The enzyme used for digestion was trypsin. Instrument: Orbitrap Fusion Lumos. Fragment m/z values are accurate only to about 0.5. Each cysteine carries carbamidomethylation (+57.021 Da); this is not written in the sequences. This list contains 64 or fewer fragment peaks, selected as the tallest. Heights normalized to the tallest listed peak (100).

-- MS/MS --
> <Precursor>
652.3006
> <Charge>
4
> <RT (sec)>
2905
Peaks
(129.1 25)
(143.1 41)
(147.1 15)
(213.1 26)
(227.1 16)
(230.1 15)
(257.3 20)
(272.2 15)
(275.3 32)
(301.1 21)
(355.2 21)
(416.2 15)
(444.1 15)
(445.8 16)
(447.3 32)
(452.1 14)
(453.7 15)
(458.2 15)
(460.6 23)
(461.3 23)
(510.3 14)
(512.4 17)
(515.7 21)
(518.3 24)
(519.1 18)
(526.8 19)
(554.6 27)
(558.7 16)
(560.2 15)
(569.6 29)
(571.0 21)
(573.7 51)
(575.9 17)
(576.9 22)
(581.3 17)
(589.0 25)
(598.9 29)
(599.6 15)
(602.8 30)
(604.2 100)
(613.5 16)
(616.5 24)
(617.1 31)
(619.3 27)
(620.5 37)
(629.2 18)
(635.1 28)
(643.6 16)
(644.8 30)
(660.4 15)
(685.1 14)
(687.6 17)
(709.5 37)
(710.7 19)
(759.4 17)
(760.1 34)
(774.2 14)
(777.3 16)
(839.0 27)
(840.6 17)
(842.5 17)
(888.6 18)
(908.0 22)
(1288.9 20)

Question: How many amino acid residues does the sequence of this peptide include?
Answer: Residues: 28.

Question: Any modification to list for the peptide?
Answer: No, none to report.

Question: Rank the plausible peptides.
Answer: AAEAGETGAATSATEGDNNNNAAAGDKK
Posterior probability: 99%

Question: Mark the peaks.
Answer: 129.1: y1-H2O | 143.1: b2 | 147.1: y1 | 257.3: y2-H2O | 272.2: b3 | 275.3: y2 | 447.3: y4 | 518.3: y5 | 616.5: y12 2+ | 617.1: y19 3+ | 644.8: y13 2+ | 660.4: y7 | 709.5: y14 2+ | 760.1: y15 2+ | 839.0: y17 2+ | 888.6: y9 | 908.0: b20-H2O 2+